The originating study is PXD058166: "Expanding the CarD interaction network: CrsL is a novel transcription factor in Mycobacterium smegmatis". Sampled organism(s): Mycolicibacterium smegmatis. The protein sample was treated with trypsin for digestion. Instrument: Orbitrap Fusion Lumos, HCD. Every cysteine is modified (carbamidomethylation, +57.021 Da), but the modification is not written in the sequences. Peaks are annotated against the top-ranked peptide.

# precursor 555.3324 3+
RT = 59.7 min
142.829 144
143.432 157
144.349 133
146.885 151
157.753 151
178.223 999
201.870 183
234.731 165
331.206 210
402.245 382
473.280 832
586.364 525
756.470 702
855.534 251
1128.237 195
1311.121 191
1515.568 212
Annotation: 331.21 = y3 +VGR, 402.25 = y4 +A, 473.28 = y5 +A, 586.36 = y6 +L, 756.47 = y8 +GL, 855.53 = y9 +V
Rank 1: AGTIIGPAQVGLLAAVGR [very likely]
Bonds covered: 6 of 17
Neutral mass: 1662.975 Da
Stretches of unproven order: A1-Q9, G11-L12, V16-R18